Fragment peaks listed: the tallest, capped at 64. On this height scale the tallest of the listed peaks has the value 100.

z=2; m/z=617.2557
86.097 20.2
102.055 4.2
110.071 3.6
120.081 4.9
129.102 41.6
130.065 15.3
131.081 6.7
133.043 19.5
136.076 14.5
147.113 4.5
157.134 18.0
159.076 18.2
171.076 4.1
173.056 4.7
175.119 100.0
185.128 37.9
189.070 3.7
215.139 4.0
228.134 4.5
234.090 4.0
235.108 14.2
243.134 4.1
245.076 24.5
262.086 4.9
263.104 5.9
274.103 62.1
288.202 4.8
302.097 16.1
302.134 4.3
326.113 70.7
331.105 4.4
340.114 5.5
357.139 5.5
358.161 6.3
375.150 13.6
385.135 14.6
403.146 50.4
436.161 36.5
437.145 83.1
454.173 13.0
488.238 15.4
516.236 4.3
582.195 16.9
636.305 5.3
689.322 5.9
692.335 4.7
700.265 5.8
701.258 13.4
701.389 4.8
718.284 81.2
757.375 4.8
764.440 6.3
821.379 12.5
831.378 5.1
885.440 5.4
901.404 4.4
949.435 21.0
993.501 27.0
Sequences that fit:
- TGDEITYQC(+47.98)R (confidence 90%)
Modified residues: trioxidation on C9
Elemental formula: C48H76N14O22S
Theoretical neutral mass: 1232.4979 Da
Mass error: -0.9 ppm
Share of listed intensity explained: 68%
Protein: Complement factor H (CFH, P08603)
Ion assignments:
86.097 20.2 imm(L/I)
102.055 4.2 imm(E)
110.071 3.6 unassigned
120.081 4.9 unassigned
129.102 41.6 unassigned
130.065 15.3 unassigned
131.081 6.7 a(2)
133.043 19.5 unassigned
136.076 14.5 imm(Y)
147.113 4.5 unassigned
157.134 18.0 unassigned
159.076 18.2 b(2)
171.076 4.1 unassigned
173.056 4.7 int GD
175.119 100.0 y(1)
185.128 37.9 unassigned
189.070 3.7 unassigned
215.139 4.0 int IT
228.134 4.5 unassigned
234.090 4.0 unassigned
235.108 14.2 unassigned
243.134 4.1 int EI
245.076 24.5 int DE
262.086 4.9 unassigned
263.104 5.9 unassigned
274.103 62.1 b(3)
288.202 4.8 unassigned
302.097 16.1 int GDE
302.134 4.3 unassigned
326.113 70.7 y(2)
331.105 4.4 unassigned
340.114 5.5 unassigned
357.139 5.5 unassigned
358.161 6.3 int DEI
375.150 13.6 a(4)
385.135 14.6 b(4)-H2O
403.146 50.4 b(4)
436.161 36.5 y(3)-H2O
437.145 83.1 y(3)-NH3
454.173 13.0 y(3)
488.238 15.4 a(5)
516.236 4.3 b(5)
582.195 16.9 unassigned
636.305 5.3 unassigned
689.322 5.9 unassigned
692.335 4.7 unassigned
700.265 5.8 y(5)-H2O
701.258 13.4 y(5)-NH3
701.389 4.8 unassigned
718.284 81.2 y(5)
757.375 4.8 unassigned
764.440 6.3 unassigned
821.379 12.5 unassigned
831.378 5.1 y(6)
885.440 5.4 unassigned
901.404 4.4 unassigned
949.435 21.0 unassigned
993.501 27.0 unassigned

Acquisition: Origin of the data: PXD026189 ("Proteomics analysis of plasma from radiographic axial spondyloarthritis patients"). Species: Homo sapiens. The sample: material: depleted plasma; time: baseline; treatment: none (pre-treatment); clinical group: axial spondyloarthritis, non-responder. Proteins were cut into peptides with trypsin. The peptides were measured on Q Exactive HF.